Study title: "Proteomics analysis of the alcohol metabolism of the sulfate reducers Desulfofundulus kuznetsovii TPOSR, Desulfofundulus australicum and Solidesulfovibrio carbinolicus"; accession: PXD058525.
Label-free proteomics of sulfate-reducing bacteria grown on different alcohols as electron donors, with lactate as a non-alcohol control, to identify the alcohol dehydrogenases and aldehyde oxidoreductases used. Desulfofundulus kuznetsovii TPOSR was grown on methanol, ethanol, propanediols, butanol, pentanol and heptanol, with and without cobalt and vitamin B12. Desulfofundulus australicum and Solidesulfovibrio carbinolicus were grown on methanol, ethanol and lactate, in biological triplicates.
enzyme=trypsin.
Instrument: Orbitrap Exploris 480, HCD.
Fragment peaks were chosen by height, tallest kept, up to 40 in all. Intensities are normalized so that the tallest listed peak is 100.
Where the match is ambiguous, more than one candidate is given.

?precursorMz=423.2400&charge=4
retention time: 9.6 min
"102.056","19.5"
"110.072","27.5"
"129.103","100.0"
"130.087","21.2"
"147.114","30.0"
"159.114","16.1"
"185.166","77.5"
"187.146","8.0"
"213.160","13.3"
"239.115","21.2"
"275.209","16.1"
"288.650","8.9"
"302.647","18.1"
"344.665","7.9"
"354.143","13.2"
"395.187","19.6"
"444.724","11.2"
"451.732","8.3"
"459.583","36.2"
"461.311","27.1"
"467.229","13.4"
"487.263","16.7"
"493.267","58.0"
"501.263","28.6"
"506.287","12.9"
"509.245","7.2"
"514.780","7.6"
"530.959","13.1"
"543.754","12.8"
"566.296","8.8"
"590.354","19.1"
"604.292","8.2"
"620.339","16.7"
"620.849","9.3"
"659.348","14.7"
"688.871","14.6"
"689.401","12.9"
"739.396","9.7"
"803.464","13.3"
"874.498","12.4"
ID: VITHDIHANVESVKK
P(correct): 99%
Modified residues: none; Error: +5.9 ppm; Cleavages seen: 13 of 14; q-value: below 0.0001; Residues whose order the peaks leave open: S12-V13
Ions assigned:
y1 +K	147.114
y2 +K	275.209
y4 +SV	461.311
y5 +E	590.354
y7 +NV	803.464
y8 +A	874.498
y9++ +H	506.287
y11++ +DI	620.339
y12++ +H	688.871
y12+++	459.583
y13++ +T	739.396
y13+++	493.267
y14+++ +I	530.959
b2 +VI	213.160
b5 +THD	566.296
b9++	501.263
y1-H2O	129.103
y1-NH3	130.087
a2	185.166
int(TH)	239.115
int(THD)	354.143
int(ITHD)	467.229
imm(E)	102.056
imm(H)	110.072